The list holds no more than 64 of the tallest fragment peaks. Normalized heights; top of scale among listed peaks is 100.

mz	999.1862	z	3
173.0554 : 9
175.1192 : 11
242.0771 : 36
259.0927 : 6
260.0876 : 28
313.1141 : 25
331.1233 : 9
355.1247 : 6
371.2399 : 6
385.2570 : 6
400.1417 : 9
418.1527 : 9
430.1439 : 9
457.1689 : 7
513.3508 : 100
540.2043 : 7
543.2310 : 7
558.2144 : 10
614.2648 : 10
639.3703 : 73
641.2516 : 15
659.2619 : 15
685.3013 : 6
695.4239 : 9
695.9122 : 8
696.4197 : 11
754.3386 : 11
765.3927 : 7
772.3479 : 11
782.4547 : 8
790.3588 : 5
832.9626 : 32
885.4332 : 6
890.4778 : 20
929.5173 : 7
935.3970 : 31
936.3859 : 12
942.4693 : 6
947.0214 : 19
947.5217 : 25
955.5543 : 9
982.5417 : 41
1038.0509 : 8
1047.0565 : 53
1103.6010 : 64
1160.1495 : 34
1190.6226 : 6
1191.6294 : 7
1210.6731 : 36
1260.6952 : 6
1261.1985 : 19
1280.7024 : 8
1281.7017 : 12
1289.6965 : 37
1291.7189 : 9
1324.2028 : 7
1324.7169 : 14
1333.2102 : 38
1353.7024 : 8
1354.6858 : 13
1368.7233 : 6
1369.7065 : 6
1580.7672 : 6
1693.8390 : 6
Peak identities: 175.1192 [y1]; 385.2570 [y3]; 513.3508 [y4]; 639.3703 [y11^2+]; 695.9122 [y12^2+]; 832.9626 [y14^2+]; 890.4778 [y15^2+]; 947.0214 [y16^2+]; 982.5417 [y17^2+]; 1047.0565 [y18^2+]; 1103.6010 [y19^2+]; 1160.1495 [y20^2+]; 1210.6731 [y21^2+]; 1261.1985 [y22^2+]; 1289.6965 [y23^2+]; 1333.2102 [y24^2+]; 1368.7233 [y25^2+]; 173.0554 [b2]; 260.0876 [b3]; 331.1233 [b4]; 418.1527 [b5]; 790.3588 [b9]; 1354.6858 [b26^2+]; 1260.6952 [y11-NH3]; 1038.0509 [y18-H2O^2+]; 1280.7024 [y23-H2O^2+]; 1324.2028 [y24-H2O^2+]; 1324.7169 [y24-NH3^2+]; 242.0771 [b3-H2O]; 313.1141 [b4-H2O]; 400.1417 [b5-H2O]; 457.1689 [b6-H2O]; 558.2144 [b7-H2O]; 659.2619 [b8-H2O]; 772.3479 [b9-H2O]; 885.4332 [b10-H2O]; 696.4197 [y12^2+ 13C]; 947.5217 [y16^2+ 13C]
Best match: DGSASGTTLLEALDC[+58.0055]ILPPTRPTDKPLR (good)
Protein's organism: Mus musculus | Precursor neutral mass: 2994.537 Da

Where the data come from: Species of origin: Mus musculus. Conditions of this sample: material: bone marrow-derived macrophages; genotype: Asc knockout; treatment: LPS plus ATP; dose: LPS 500 ng/mL, ATP 5 mM; extract: anti-ASC immunoprecipitation. Proteins were proteolysed with trypsin. The instrument in this experiment was Q Exactive HF; ions were fragmented by HCD.